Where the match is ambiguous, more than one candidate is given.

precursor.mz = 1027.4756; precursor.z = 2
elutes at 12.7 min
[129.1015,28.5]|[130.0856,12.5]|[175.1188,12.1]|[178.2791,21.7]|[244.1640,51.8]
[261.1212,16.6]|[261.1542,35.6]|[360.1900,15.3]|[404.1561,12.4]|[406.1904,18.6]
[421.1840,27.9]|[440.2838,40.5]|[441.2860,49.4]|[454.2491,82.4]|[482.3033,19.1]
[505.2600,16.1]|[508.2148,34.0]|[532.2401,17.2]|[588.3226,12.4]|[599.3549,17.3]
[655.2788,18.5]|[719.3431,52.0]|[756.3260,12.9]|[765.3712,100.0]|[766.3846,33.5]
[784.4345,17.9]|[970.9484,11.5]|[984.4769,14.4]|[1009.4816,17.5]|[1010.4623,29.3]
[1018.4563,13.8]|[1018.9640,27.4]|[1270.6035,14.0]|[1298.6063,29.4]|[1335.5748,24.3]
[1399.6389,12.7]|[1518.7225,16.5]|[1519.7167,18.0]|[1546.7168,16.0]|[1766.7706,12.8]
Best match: LSSGMSRPPANAETFSC[+57.0215]NK, probability 99%
Modified residues: carbamidomethylation on C17; Formula: C84H136N26O30S2; Monoisotopic mass: 2052.9357 Da; Precursor mass error: +0.5 ppm; Intensity explained: 42%; Bonds covered: 8 of 18; Species: Mus musculus; Order not shown by the fragments: L1-S3, G4-R7, P8-A10, N11-E13, N18-K19
Ions assigned: 261.1542: y(2) | 421.1840: y(3) | 508.2148: y(4) | 655.2788: y(5) | 756.3260: y(6) | 1335.5748: y(12) | 1766.7706: y(16) | 719.3431: b(7) | 984.4769: b(10) | 1298.6063: b(13) | 1399.6389: b(14) | 1546.7168: b(15) | 129.1015: y(1)-H2O | 130.0856: y(1)-NH3 | 404.1561: y(3)-NH3 | 1270.6035: a(13) | 1518.7225: a(15) | 1018.4563: precursor-H2O++ | 1018.9640: precursor-NH3++ | 1519.7167: a(15) 13C

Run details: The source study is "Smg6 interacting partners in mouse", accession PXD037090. Origin (species): Mus musculus. Conditions of this sample: material: chromatoid body from testis; genotype: control (Smg6 floxed, Ngn3-Cre negative); extract: DDX4 immunoprecipitation (chromatoid body isolation). Digestion was done with trypsin. Data were collected with HCD fragmentation on LTQ Orbitrap Elite.